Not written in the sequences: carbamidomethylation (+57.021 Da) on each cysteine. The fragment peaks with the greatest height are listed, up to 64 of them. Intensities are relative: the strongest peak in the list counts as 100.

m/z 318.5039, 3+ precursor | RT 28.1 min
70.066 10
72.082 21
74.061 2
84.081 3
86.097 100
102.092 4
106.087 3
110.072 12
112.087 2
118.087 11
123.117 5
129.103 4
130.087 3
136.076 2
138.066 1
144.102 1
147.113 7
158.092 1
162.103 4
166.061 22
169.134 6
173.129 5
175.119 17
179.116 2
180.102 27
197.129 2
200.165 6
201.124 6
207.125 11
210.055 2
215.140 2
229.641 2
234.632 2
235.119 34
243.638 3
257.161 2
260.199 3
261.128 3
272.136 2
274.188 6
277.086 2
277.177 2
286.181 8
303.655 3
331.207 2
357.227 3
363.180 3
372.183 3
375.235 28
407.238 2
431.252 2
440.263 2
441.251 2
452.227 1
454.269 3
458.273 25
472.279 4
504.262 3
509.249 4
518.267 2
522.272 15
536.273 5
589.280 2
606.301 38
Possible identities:
- LPHPGYNR - very strong
Modifications: none; Matched intensity: 38%; Backbone bonds with an ion: 5 of 7; From protein: FIP (Fungus-Induced Protein) Related (CELE_ZK813.3, Q23604); Observed mass: 952.490 Da
Marked peaks:
70.066 10 Imm-P
72.082 21 unknown
74.061 2 unknown
84.081 3 unknown
86.097 100 Imm-L/I
102.092 4 unknown
106.087 3 unknown
110.072 12 Imm-H
112.087 2 Imm-R-NH3
118.087 11 unknown
123.117 5 unknown
129.103 4 unknown
130.087 3 unknown
136.076 2 Imm-Y
138.066 1 unknown
144.102 1 unknown
147.113 7 unknown
158.092 1 y1-NH3
162.103 4 unknown
166.061 22 unknown
169.134 6 unknown
173.129 5 unknown
175.119 17 y1
179.116 2 unknown
180.102 27 unknown
197.129 2 unknown
200.165 6 unknown
201.124 6 unknown
207.125 11 unknown
210.055 2 unknown
215.140 2 unknown
229.641 2 unknown
234.632 2 unknown
235.119 34 unknown
243.638 3 unknown
257.161 2 unknown
260.199 3 unknown
261.128 3 unknown
272.136 2 y2-NH3
274.188 6 unknown
277.086 2 unknown
277.177 2 unknown
286.181 8 unknown
303.655 3 y5 2+
331.207 2 unknown
357.227 3 unknown
363.180 3 unknown
372.183 3 y6 2+
375.235 28 unknown
407.238 2 unknown
431.252 2 unknown
440.263 2 unknown
441.251 2 unknown
452.227 1 y3
454.269 3 unknown
458.273 25 unknown
472.279 4 unknown
504.262 3 unknown
509.249 4 y4
518.267 2 unknown
522.272 15 unknown
536.273 5 unknown
589.280 2 y5-NH3
606.301 38 y5

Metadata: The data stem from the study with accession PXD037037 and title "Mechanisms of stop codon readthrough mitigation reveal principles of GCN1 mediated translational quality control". Species listed for the study: Caenorhabditis elegans and Homo sapiens. Enzyme: trypsin. Spectra were recorded on Q Exactive HF using HCD fragmentation.